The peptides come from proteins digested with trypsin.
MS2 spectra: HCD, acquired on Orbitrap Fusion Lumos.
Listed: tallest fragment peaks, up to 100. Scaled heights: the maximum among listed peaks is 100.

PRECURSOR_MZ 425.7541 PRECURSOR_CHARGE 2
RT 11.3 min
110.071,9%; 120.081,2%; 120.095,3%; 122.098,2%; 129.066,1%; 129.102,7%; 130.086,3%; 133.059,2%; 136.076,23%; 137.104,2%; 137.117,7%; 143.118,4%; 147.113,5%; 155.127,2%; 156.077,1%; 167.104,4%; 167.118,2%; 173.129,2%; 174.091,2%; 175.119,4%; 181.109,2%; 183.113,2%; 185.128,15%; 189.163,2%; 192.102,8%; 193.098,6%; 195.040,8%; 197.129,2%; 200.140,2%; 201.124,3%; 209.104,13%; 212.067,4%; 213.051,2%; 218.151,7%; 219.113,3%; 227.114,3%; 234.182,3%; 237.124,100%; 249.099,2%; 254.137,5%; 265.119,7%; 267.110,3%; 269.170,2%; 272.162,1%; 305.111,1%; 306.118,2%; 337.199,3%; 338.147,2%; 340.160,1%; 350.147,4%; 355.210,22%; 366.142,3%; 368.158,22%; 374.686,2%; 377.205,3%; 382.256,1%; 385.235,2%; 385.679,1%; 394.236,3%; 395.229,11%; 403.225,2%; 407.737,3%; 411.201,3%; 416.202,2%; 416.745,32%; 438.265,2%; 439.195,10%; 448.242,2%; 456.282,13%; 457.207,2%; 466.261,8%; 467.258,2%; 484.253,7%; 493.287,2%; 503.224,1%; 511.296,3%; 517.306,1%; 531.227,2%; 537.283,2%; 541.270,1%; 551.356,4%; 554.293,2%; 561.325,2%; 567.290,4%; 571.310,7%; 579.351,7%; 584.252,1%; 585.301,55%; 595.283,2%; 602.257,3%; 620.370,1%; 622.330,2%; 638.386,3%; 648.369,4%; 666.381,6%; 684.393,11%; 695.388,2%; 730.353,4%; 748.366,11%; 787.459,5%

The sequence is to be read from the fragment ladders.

With m/z 425.7541 and charge 2+, the precursor has a neutral mass of 849.494 Da.

y series from the C-terminal end, starting value H2O + H+ (19.018):
y1 185.128: +166.110 = R(+10.01)
y2 272.162: +87.034 = S
y4 456.282: +184.120 = possibly A + L/I
y5 571.310: +115.028 = D
y6 684.393: +113.083 = L/I
Final y -> MH+: 166.11 = R(+10.01)

b-ion ladder, read starting at the N-terminus, from a single proton (1.007):
b(n) 395.229: +394.222 = an open gap
b(n) 466.261: +71.032 = A
b(n) 579.351: +113.090 = L/I
b(n) 666.381: +87.030 = S
Step from the final b ion to the whole peptide (MH+ - H2O): 166.11 = R(+10.01)

Peptide: R[Label:13C(6)15N(4)]LDALSR[Label:13C(6)15N(4)] | calculated mass: 849.494 Da. These steps cannot tell L from I.

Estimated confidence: 0.99
Peak assignments:
185.128: y1
456.282: y4
684.393: y6
395.229: b3
466.261: b4
579.351: b5
571.310: y5
666.381: b6
648.369: b6-H2O
551.356: a5
638.386: a6
167.118: y1-H2O
272.162: y2